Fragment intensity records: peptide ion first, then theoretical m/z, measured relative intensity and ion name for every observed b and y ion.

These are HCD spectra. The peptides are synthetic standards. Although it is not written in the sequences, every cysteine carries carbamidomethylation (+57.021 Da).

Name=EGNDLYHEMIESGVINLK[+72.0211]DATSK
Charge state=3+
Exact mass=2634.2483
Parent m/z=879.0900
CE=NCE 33
147.113 | 14.0 [y1]
187.071 | 7.2 [b2]
234.145 | 15.0 [y2]
335.193 | 19.9 [y3]
406.230 | 22.4 [y4]
417.732 | 4.8 [y7(2+)]
521.257 | 45.7 [y5]
721.373 | 59.3 [y6]
834.457 | 46.1 [y7]
948.500 | 100.0 [y8]
1061.584 | 71.1 [y9]
1115.520 | 3.2 [b19(2+)]
1160.652 | 6.2 [y10]
1217.674 | 10.0 [y11]
1304.706 | 12.1 [y12]
1433.748 | 6.7 [y13]
$$$$

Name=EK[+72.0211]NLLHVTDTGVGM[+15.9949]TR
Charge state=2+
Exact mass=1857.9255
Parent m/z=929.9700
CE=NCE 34
175.119 | 39.8 [y1]
276.167 | 11.1 [y2]
330.166 | 51.9 [b2]
423.202 | 3.9 [y3]
444.209 | 100.0 [b3]
480.223 | 7.1 [y4]
557.293 | 74.3 [b4]
595.285 | 14.7 [y11(2+)]
636.313 | 9.9 [y6]
651.827 | 5.2 [y12(2+)]
670.377 | 18.1 [b5]
708.369 | 4.0 [y13(2+)]
737.361 | 45.5 [y7]
765.391 | 9.0 [y14(2+)]
807.436 | 53.6 [b6]
852.388 | 12.6 [y8]
906.504 | 30.3 [b7]
953.436 | 69.5 [y9]
1007.552 | 6.0 [b8]
1052.504 | 55.7 [y10]
1122.579 | 15.1 [b9]
1189.563 | 81.9 [y11]
1280.648 | 3.6 [b11]
1302.647 | 22.4 [y12]
1379.717 | 6.3 [b12]
1415.731 | 6.0 [y13]
1529.774 | 5.4 [y14]
$$$$

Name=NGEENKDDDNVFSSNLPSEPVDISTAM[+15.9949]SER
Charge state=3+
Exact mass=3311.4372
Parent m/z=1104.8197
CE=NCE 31
172.072 | 14.2 [b2]
175.119 | 29.6 [y1]
301.114 | 3.5 [b3]
304.162 | 13.9 [y2]
391.194 | 4.9 [y3]
430.157 | 5.5 [b4]
451.678 | 1.2 [b8(2+)]
538.229 | 7.6 [y4]
544.200 | 9.6 [b5]
566.213 | 30.8 [b10(2+)]
609.266 | 10.9 [y5]
611.293 | 40.7 [y11(2+)]
615.747 | 32.3 [b11(2+)]
672.295 | 22.1 [b6]
689.281 | 14.9 [b12(2+)]
710.314 | 28.7 [y6]
732.797 | 16.7 [b13(2+)]
767.856 | 100.0 [y14(2+)]
776.313 | 3.8 [b14(2+)]
787.322 | 3.8 [b7]
797.346 | 74.4 [y7]
824.398 | 33.8 [y15(2+)]
833.335 | 13.9 [b15(2+)]
881.420 | 6.2 [y16(2+)]
889.877 | 73.6 [b16(2+)]
910.430 | 15.8 [y8]
1017.376 | 14.9 [b9]
1025.457 | 16.1 [y9]
1041.986 | 7.7 [y19(2+)]
1046.441 | 11.5 [b19(2+)]
1094.967 | 8.2 [b20(2+)]
1124.525 | 4.1 [y10]
1131.418 | 1.7 [b10]
1221.578 | 91.8 [y11]
1230.487 | 27.4 [b11]
1350.621 | 15.9 [y12]
1377.555 | 15.5 [b12]
1461.633 | 1.5 [b27(2+)]
1464.587 | 3.2 [b13]
1534.705 | 88.2 [y14]
1665.662 | 2.5 [b15]
1848.864 | 7.3 [y17]
$$$$

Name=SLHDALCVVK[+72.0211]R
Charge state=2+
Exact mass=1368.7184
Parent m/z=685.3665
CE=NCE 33
175.119 | 66.9 [y1]
201.123 | 11.9 [b2]
338.182 | 100.0 [b3]
375.235 | 39.3 [y2]
453.209 | 94.0 [b4]
474.303 | 43.3 [y3]
524.246 | 72.6 [b5]
573.372 | 38.3 [y4]
637.330 | 25.6 [b6]
$$$$